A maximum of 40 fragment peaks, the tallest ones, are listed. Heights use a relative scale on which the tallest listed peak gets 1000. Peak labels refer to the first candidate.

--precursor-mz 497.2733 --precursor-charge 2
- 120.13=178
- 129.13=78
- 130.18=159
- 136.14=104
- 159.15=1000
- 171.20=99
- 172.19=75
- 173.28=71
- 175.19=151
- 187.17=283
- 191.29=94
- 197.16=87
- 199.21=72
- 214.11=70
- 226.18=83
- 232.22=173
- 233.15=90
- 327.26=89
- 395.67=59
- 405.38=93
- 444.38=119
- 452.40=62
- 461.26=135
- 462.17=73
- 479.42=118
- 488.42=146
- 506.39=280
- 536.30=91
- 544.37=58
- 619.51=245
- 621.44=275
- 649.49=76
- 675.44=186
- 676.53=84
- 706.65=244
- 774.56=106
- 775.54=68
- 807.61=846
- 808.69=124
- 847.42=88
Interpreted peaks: 175.19 -> y1; 405.38 -> y3; 506.39 -> y4; 619.51 -> y5; 706.65 -> y6; 807.61 -> y7; 187.17 -> b2; 159.15 -> a2; 808.69 -> y7 13C
Match: SVTSLTVMR
Estimated confidence: 99%
PTMs: none | Elemental formula: C41H76N12O14S | Calculated monoisotopic mass: 992.5325 Da | Mass error: -0.4 ppm | Cleavages seen: 6 of 8 | Source protein: Peptide ABC transporter, ATP-binding protein (DR_1568, Q9RU27) | Protein positions: 77-85 | Neutral mass: 992.532 Da | Order not fixed by the main ion series: S1-V2, V7-M8

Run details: Sample origin: Deinococcus radiodurans R1 = ATCC 13939 = DSM 20539. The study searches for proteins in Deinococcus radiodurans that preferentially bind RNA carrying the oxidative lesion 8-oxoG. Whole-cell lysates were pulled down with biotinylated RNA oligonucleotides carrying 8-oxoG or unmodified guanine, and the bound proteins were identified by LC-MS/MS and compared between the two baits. Sample conditions: strain: R1 (ATCC 13939); material: whole-cell lysate; genotype: wild type; treatment: 8-oxoG-modified RNA bait; medium: TGY; time: harvested at OD600 0.8; extract: RNA affinity pull-down eluate. Cleaved with trypsin. The experiment used HCD for fragmentation. MS2 resolution: low (0.5 m/z tolerance).